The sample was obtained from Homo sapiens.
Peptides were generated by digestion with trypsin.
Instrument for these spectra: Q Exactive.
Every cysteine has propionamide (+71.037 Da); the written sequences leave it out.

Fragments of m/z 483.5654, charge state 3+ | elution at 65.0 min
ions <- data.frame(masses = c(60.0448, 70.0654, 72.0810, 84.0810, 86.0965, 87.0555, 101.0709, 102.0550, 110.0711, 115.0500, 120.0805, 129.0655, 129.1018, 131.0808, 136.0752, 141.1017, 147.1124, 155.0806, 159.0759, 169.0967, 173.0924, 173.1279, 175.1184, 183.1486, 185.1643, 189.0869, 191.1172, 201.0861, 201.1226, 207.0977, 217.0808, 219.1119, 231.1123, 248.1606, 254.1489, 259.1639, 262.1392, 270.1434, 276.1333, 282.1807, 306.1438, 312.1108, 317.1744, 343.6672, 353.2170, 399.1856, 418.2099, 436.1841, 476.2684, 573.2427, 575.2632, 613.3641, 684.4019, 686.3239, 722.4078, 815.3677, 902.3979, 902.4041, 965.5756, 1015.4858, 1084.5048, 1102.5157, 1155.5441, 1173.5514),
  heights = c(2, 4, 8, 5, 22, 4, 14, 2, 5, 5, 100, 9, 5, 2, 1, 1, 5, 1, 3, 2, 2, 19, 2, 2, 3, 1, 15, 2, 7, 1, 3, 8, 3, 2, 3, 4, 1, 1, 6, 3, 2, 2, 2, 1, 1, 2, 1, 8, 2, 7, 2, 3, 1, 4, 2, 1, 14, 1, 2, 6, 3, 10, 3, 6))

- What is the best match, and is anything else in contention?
  GAFASLSELHCDK, 99%

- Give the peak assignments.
  147.11 (y(1) +K); 262.14 (y(2) +D); 436.18 (y(3) +C); 573.24 (y(4) +H); 686.32 (y(5) +L); 343.67 (y(5)++); 815.37 (y(6) +E); 902.40 (y(7) +S); 1015.49 (y(8) +L); 1102.52 (y(9) +S); 1173.55 (y(10) +A); 129.07 (b(2) +GA); 276.13 (b(3) +F); 129.10 (y(1)-H2O); 399.19 (y(6)-H2O++); 1084.50 (y(9)-H2O); 1155.54 (y(10)-H2O); 101.07 (a(2)); 131.08 (int(AS-CO)); 159.08 (int(AS)); 173.13 (int(SL-CO)); 189.09 (int(SE-CO)); 191.12 (int(AF-CO)); 201.12 (int(SL)); 217.08 (int(SE)); 219.11 (int(AF)); 306.14 (int(FAS)); 312.11 (int(HC)); 60.04 (immonium S); 84.08 (immonium K-NH3); 86.10 (immonium L/I); 102.06 (immonium E); 110.07 (immonium H); 120.08 (immonium F)

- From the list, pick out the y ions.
  y1, y2, y3, y4, y5, y6, y7, y8, y9 and y10.